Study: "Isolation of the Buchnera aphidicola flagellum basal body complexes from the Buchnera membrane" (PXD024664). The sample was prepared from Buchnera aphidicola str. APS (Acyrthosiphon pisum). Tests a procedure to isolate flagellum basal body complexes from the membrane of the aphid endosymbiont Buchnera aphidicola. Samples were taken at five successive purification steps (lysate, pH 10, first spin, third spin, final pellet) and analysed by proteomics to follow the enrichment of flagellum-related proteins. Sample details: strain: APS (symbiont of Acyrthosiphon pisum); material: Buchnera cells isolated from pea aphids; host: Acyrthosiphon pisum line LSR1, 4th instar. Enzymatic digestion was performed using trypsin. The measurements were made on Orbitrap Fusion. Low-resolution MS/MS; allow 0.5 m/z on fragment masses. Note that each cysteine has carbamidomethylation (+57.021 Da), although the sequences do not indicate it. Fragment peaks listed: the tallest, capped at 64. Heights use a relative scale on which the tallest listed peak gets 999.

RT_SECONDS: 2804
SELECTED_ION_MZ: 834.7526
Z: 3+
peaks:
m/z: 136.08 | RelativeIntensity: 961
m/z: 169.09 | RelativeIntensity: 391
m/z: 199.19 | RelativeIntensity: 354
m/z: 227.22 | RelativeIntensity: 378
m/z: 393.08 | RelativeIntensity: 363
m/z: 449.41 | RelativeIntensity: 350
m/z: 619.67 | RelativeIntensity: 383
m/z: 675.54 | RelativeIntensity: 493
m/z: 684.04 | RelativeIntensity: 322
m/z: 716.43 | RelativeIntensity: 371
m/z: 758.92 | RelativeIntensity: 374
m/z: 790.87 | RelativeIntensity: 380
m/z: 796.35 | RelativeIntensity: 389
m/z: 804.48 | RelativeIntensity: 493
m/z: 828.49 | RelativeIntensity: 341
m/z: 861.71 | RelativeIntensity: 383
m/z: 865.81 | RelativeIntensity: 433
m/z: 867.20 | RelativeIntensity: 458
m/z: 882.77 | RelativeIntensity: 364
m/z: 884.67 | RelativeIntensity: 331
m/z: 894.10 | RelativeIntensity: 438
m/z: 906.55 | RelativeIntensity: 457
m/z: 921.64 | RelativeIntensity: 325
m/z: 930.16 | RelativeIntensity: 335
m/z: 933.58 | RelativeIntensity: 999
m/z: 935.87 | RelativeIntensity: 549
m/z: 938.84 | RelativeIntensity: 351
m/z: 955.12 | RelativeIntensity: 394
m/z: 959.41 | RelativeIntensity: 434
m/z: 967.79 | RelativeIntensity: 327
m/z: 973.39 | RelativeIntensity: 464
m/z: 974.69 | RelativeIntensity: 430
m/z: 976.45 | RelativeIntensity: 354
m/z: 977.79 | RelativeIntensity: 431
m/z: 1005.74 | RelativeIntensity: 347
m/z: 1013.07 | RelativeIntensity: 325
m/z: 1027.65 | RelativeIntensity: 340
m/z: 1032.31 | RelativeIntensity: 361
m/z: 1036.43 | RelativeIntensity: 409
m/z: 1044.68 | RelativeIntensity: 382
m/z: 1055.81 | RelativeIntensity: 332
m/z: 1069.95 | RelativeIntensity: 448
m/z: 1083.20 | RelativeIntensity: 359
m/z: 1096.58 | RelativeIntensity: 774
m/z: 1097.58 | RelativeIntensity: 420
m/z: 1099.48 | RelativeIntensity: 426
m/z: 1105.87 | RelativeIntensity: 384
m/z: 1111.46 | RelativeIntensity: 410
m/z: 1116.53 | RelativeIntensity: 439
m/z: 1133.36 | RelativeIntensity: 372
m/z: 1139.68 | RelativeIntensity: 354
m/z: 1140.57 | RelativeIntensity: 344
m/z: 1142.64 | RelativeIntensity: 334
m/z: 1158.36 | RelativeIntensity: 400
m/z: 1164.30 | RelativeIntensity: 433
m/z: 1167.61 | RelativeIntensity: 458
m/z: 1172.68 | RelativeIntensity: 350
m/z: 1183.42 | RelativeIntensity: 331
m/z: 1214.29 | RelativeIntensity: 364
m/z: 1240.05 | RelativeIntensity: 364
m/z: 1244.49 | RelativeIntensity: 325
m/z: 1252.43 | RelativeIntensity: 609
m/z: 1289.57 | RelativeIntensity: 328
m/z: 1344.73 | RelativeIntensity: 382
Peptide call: LLYTQPQDVNYAYEELNTISK
Confidence in the match: 99%
Other possibilities: none close
Elemental formula: C113H172N26O38
Monoisotopic mass: 2501.2326 Da
Protein match: Fructose-bisphosphate aldolase class 2 (fbaA, P57526)
Observed mass: 2501.236 Da
Labelled peaks: immonium Y at 136.08 | a2 at 199.19 | b2 at 227.22 | y6 at 675.54 | b6 at 716.43 | y7 at 804.48 | y15(2+) at 894.10 | y8 at 933.58 | b8 at 959.41 | y9 at 1096.58 | y9 M+1 at 1097.58 | y10 at 1167.61 | b10 at 1172.68